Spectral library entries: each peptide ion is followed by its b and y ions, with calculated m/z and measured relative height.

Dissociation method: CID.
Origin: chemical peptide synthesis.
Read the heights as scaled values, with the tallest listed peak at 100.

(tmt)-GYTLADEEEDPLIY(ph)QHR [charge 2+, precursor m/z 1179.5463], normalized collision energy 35
[
440.236:2.0 = y3
450.255:3.0 = b2
551.303:7.0 = b3
561.261:2.0 = y8(2+)
664.387:5.0 = b4
683.266:7.0 = y4
690.303:2.0 = y10(2+)
735.424:10.0 = b5
754.825:3.0 = y11(2+)
796.350:7.0 = y5
812.338:3.0 = y12(2+)
847.857:2.0 = y13(2+)
850.451:38.0 = b6
904.399:4.0 = y14(2+)
909.434:9.0 = y6
954.922:3.0 = y15(2+)
979.493:11.0 = b7
1006.487:100.0 = y7
1036.454:5.0 = y16(2+)
1092.490:8.0 = b16(2+)
1108.536:20.0 = b8
1121.514:68.0 = y8
1237.579:14.0 = b9
1250.557:3.0 = y9
1352.605:83.0 = b10
1379.599:4.0 = y10
1449.658:4.0 = b11
1508.642:11.0 = y11
1562.742:4.0 = b12
1623.669:3.0 = y12
1675.826:8.0 = b13
1694.706:3.0 = y13
1807.790:1.0 = y14
1908.838:2.0 = y15
1918.856:2.0 = b14
]

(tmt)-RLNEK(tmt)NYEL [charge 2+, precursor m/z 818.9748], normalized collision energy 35
[
386.271:6.0 = b1
499.355:3.0 = b2
550.353:7.0 = b5(2+)
607.375:19.0 = b6(2+)
613.398:7.0 = b3
688.906:39.0 = b7(2+)
742.441:28.0 = b4
753.427:100.0 = b8(2+)
895.509:28.0 = y5
1024.551:5.0 = y6
1138.594:5.0 = y7
1251.678:14.0 = y8
]

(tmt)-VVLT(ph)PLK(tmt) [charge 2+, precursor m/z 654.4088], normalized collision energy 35
[
329.239:8.0 = b1
376.276:22.0 = y1
428.307:10.0 = b2
489.360:2.0 = y2
490.293:2.0 = y6(2+)
541.391:8.0 = b3
586.413:100.0 = y3
722.405:2.0 = b4
880.511:3.0 = y5
932.542:4.0 = b6
979.579:3.0 = y6
]

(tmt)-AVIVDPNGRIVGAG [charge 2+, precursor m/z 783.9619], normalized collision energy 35
[
301.207:6.2 = b1
400.276:8.3 = b2
513.360:10.4 = b3
612.428:8.3 = b4
629.373:2.1 = y7
682.417:6.2 = b11(2+)
710.927:4.2 = b12(2+)
727.455:83.3 = b5
746.446:8.3 = b13(2+)
840.469:100.0 = y9
955.496:4.2 = y10
1054.564:4.2 = y11
1167.648:4.2 = y12
1266.716:2.1 = y13
]

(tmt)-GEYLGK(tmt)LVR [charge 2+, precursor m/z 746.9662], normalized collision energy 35
[
287.192:9.0 = b1
387.271:6.0 = y3
401.279:6.0 = y5(2+)
416.234:55.2 = b2
457.821:1.5 = y6(2+)
539.353:65.7 = y7(2+)
553.834:31.3 = b6(2+)
579.298:23.9 = b3
603.874:13.4 = y8(2+)
610.376:59.7 = b7(2+)
659.910:94.0 = b8(2+)
692.382:44.8 = b4
749.403:1.5 = b5
801.551:46.3 = y5
914.635:23.9 = y6
1077.698:58.2 = y7
1106.661:10.4 = b6
1206.741:9.0 = y8
1219.745:25.4 = b7
1318.813:100.0 = b8
]

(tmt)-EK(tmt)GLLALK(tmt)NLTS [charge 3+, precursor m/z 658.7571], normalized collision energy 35
[
358.739:3.8 = b2(2+)
359.213:11.5 = b1
387.250:19.2 = b3(2+)
443.792:100.0 = b4(2+)
500.334:92.3 = b5(2+)
535.852:80.8 = b6(2+)
592.394:42.3 = b7(2+)
629.900:38.5 = y10(2+)
771.023:38.5 = b8(2+)
773.492:7.7 = b3
791.482:46.2 = y5
808.529:34.6 = y11(2+)
828.045:38.5 = b9(2+)
884.587:7.7 = b10(2+)
886.576:11.5 = b4
904.567:38.5 = y6
975.604:38.5 = y7
999.660:7.7 = b5
1070.697:11.5 = b6
1088.688:19.2 = y8
1183.781:3.8 = b7
]

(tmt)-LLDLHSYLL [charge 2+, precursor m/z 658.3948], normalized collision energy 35
[
245.186:1.9 = y2
343.254:26.9 = b1
411.258:11.5 = b5(2+)
430.729:1.9 = y7(2+)
454.774:32.7 = b6(2+)
456.338:3.8 = b2
536.305:75.0 = b7(2+)
571.365:38.5 = b3
592.847:100.0 = b8(2+)
632.340:3.8 = y5
684.449:9.6 = b4
745.424:13.5 = y6
821.508:11.5 = b5
908.540:5.8 = b6
973.535:1.9 = y8
]